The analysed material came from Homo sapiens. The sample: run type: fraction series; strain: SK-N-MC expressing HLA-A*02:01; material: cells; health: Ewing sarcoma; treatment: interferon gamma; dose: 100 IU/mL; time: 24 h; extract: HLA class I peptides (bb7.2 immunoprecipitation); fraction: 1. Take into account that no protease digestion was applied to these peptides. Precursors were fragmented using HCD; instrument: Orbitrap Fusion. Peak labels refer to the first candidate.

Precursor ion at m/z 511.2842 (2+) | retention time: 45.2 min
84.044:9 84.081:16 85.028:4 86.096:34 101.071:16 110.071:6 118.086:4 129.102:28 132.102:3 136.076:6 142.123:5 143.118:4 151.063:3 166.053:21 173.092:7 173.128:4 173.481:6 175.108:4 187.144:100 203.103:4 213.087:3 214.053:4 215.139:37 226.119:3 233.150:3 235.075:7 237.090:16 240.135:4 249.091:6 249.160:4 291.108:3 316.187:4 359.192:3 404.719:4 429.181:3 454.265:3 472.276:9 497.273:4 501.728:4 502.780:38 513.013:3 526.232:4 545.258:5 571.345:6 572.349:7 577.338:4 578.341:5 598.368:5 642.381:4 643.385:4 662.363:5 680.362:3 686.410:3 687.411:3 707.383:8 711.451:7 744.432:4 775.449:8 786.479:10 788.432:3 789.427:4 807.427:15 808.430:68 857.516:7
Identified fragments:
- y1, 166.053
- y2, 237.090
- y5, 577.338
- y7, 807.427
- b2, 215.139
- b3, 316.187
- b6, 686.410
- y2-CH4SO, 173.092
- y6-CH4SO, 642.381
- a2, 187.144
- internal TEK, 359.192
- internal LTEK, 472.276
- immonium E-H2O, 84.044
- immonium K-NH3, 84.081
- immonium L/I, 86.096
Sequences that fit:
1. TLTEKLVAM[Oxidation] | very high, 99%
Mods: oxidation on M9
Formula: C44H80N10O15S
Mass error: +1.3 ppm
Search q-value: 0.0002
From protein: Transmembrane protein 98 (TMEM98, Q9Y2Y6)
Observed mass: 1020.554 Da
Stretches of unproven order: T1-L2, K5-L6